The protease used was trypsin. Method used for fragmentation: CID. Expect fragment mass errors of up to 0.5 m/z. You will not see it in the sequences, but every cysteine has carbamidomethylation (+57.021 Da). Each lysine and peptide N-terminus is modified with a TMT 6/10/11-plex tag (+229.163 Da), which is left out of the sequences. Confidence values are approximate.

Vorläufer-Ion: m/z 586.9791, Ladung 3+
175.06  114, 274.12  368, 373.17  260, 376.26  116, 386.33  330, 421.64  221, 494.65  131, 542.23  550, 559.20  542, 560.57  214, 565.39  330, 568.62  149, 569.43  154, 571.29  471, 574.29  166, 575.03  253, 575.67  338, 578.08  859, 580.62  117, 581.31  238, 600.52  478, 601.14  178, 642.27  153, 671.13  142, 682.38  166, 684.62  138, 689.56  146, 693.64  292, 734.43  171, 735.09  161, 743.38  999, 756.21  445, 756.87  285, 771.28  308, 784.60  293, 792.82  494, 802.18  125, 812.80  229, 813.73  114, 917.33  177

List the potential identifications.
DILAEADNEWVVR (99%)

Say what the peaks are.
b11^2	743.38
y4-NH3	542.23
y4	559.20
b12^2	792.82
b9^2	600.52
b3	571.29
y2	274.12
b5^2	386.33
b5	771.28
b10^2	693.64
y3	373.17
b6^2	421.64
y7	917.33
b11-H2O^2	734.43
b4	642.27
y8^2	494.65
y6	802.18
y1	175.06

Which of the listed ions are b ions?
b3, b4, b5, b6, b9, b10, b11 and b12.

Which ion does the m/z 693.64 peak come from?
The signal at m/z 693.64 corresponds to b10^2, namely the first 10 residues (DILAEADNEW), charge 2+.

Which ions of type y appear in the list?
y1, y2, y3, y4, y6, y7 and y8.

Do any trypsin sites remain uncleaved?
The peptide contains none.